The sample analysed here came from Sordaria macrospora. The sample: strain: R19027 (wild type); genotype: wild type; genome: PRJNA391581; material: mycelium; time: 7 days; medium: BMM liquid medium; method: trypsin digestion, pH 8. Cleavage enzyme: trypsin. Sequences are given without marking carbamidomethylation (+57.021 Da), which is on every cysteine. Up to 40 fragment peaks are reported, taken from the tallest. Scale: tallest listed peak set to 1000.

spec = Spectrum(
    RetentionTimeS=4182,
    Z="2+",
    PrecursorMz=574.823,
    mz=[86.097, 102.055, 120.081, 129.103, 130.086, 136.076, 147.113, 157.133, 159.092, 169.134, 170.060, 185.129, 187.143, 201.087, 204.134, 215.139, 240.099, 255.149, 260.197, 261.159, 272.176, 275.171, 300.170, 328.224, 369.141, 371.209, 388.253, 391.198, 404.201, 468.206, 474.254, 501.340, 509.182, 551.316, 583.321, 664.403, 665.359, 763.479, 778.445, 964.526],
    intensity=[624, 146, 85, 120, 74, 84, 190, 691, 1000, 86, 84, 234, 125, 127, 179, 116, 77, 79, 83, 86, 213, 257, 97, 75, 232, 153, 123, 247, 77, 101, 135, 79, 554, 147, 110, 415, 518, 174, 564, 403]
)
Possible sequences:
1) ALWLNYLAGK | probable
PTMs: none
Theoretical neutral mass: 1147.6390 Da
Explained intensity: 68%
From protein: Chalcone isomerase domain-containing protein (SMACR_03921, A0A8S8ZZH1)
Location: 351-360
Protein's organism: Sordaria macrospora
Residues the ladder does not order: A1-L2
Peak annotations:
  86.10 imm(L/I)
  129.10 y1-H2O
  130.09 y1-NH3
  136.08 imm(Y)
  147.11 y1
  157.13 a2
  159.09 imm(W)
  185.13 b2
  204.13 y2
  272.18 internal LW-CO
  275.17 y3
  300.17 internal LW
  371.21 b3
  388.25 y4
  391.20 internal LNY
  474.25 y8-NH3++
  551.32 y5
  665.36 y6
  778.45 y7
  964.53 y8